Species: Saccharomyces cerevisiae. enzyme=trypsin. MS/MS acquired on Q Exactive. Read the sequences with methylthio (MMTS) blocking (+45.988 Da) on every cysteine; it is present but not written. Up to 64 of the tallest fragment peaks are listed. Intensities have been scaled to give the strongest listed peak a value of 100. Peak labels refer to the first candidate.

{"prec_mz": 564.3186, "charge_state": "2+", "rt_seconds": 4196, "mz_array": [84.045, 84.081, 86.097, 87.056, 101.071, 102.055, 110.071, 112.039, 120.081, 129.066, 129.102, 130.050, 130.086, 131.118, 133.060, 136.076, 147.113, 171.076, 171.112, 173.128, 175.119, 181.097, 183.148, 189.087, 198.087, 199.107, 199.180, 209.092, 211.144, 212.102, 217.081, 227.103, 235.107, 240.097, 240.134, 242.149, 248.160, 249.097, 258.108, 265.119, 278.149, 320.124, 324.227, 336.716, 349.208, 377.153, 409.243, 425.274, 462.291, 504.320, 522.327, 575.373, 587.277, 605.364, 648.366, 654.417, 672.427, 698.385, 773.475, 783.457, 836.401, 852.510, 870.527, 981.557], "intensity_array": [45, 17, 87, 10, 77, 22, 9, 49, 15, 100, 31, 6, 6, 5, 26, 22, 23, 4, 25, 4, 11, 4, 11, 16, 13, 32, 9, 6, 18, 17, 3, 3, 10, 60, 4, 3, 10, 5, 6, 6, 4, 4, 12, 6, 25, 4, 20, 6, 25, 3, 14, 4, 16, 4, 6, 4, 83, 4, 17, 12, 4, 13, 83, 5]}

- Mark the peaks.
  147.113 is y1 +K; 248.160 is y2 +T; 349.208 is y3 +T; 462.291 is y4 +I; 575.373 is y5 +I; 672.427 is y6 +P; 336.716 is y6^2+; 773.475 is y7 +T; 870.527 is y8 +P; 130.050 is b1 +(+42.01)-S; 258.108 is b2 +Q; 129.102 is y1-H2O; 130.086 is y1-NH3; 654.417 is y6-H2O; 852.510 is y8-H2O; 981.557 is y9-NH3; 240.097 is b2-H2O; 102.055 is a1; 171.112 is internal PT-CO; 181.097 is internal PT-H2O; 183.148 is internal PI-CO; 199.107 is internal PT; 211.144 is internal PI; 324.227 is internal PII; 409.243 is internal PTPI; 425.274 is internal TPII; 522.327 is internal PTPII; 84.045 is Q-NH3 immonium; 84.081 is K-NH3 immonium; 86.097 is L/I immonium; 101.071 is Q immonium

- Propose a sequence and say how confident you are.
  1. (+42.01)-SQPTPIITTK - 99%

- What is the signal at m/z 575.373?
  m/z 575.373 is labelled y5, which refers to the last 5 residues (IITTK), charge 1+.

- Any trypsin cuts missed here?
  Zero missed sites.